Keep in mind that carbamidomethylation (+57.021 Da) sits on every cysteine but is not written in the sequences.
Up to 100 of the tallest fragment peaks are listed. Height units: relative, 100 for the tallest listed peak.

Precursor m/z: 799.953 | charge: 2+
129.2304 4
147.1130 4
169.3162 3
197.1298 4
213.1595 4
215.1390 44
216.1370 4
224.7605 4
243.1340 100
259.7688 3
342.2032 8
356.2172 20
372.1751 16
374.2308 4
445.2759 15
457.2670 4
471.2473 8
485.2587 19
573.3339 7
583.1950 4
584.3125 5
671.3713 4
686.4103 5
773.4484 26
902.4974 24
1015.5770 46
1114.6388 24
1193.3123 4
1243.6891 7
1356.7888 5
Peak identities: y1 +K = 147.1130, y4 +ANL = 445.2759, y5 +Q = 573.3339, y6 +L = 686.4103, y7 +S = 773.4484, y8 +E = 902.4974, y9 +L = 1015.5770, y10 +V = 1114.6388, y11 +E = 1243.6891, b2 +IE = 243.1340, b3 +L = 356.2172, b4 +E = 485.2587, a2 = 215.1390, a4 = 457.2670, internal VL = 213.1595, internal LEV = 342.2032, internal ELE = 372.1751, internal ELEV = 471.2473
Ranking:
#1 IELEVLESLQANLK: 99%
Modified residues: none | Formula: C71H123N17O24 | Calculated monoisotopic mass: 1597.8927 Da | Intensity explained: 89% | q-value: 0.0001 | Source protein: ATP synthase subunit delta, mitochondrial (BJF96_g3344, A0A2J8C9C5) | Residues the ladder does not order: I1-E2, A11-L13

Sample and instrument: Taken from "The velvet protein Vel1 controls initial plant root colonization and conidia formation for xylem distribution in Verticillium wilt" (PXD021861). The sample is from Verticillium dahliae JR2. Digestion: trypsin. Data were collected on Q Exactive HF. Where isotope peaks gave a fragment's charge, it was converted to its singly charged m/z.